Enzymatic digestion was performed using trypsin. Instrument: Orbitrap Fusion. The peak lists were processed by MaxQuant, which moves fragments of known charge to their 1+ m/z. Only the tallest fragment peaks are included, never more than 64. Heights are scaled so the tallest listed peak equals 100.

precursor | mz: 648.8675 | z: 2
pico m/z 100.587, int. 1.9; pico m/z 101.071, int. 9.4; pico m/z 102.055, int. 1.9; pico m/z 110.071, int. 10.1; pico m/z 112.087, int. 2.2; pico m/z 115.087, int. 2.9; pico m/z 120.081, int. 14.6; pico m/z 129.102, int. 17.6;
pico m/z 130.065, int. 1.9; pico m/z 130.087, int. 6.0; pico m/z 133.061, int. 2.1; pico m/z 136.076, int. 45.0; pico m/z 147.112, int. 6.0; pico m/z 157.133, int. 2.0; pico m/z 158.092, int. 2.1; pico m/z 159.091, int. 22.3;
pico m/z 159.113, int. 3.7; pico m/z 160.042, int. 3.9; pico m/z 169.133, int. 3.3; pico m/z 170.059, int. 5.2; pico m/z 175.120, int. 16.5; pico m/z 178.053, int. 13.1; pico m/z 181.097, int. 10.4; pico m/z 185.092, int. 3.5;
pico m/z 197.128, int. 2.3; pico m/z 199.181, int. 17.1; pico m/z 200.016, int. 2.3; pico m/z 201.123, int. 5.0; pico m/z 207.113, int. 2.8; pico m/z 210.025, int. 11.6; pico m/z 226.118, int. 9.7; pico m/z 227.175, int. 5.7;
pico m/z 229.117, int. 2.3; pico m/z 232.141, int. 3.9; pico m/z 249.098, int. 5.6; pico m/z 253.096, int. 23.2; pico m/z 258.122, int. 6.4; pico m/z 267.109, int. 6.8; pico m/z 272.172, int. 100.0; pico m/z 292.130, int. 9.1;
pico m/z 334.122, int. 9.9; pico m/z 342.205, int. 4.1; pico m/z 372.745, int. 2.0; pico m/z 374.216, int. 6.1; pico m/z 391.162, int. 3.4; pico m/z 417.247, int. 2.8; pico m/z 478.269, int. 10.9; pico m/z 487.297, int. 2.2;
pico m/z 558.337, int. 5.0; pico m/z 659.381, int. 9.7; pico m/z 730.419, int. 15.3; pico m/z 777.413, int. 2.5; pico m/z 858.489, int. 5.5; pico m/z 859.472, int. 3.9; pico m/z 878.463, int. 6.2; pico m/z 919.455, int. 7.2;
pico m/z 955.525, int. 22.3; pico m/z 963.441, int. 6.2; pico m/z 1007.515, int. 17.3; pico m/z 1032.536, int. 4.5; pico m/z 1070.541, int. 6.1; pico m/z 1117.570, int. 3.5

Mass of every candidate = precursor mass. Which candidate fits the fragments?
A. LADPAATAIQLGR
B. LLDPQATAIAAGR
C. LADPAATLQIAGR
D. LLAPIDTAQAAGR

Option B. b and y ions matched: 2 for A, 13 for B, 2 for C and 5 for D.

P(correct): 99%
Labelled peaks:
- y1, 175.12
- y2, 232.14
- y4, 374.22
- y5, 487.30
- y6, 558.34
- y7, 659.38
- y8, 730.42
- y9, 858.49
- y10, 955.53
- y10++, 478.27
- y11, 1070.54
- b2, 227.18
- b3, 342.21
- y1-NH3, 158.09
- a2, 199.18
- immonium Q, 101.07
- immonium R-NH3, 112.09